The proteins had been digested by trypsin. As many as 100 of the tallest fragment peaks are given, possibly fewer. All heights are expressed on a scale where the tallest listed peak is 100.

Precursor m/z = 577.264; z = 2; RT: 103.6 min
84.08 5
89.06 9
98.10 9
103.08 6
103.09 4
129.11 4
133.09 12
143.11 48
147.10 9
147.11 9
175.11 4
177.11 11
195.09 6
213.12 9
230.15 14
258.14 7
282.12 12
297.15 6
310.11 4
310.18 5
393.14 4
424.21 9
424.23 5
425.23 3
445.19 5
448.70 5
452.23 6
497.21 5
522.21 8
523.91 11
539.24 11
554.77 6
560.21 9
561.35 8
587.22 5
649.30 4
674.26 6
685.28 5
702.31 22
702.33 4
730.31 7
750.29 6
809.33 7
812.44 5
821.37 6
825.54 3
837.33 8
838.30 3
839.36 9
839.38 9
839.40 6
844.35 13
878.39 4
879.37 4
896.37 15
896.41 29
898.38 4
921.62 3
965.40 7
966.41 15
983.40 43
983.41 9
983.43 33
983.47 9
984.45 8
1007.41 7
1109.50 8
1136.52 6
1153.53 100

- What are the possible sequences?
  (+57.02)-ISGHYDNYK
Estimated probability: 85%
Other candidates: something unlisted (confidence 15%)

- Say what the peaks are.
  230.15 -> a2, 258.14 -> b2, 282.12 -> int SGH, 297.15 -> b3-H2O, 310.18 -> y2, 393.14 -> int YDN, 448.70 -> y7^2+, 452.23 -> b4, 522.21 -> y4-NH3, 539.24 -> y4, 685.28 -> y5-NH3, 702.31 -> y5, 730.31 -> b6, 821.37 -> y6-H2O, 839.38 -> y6, 844.35 -> b7, 878.39 -> y7-H2O, 879.37 -> y7-NH3, 965.40 -> y8-H2O, 983.43 -> y8, 1007.41 -> b8

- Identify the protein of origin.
  Threonine--tRNA ligase (thrS, P56071, Helicobacter pylori), residues 282 to 290.

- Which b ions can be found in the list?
  b2, b4, b6, b7 and b8.

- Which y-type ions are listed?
  y2, y4, y5, y6, y7 and y8.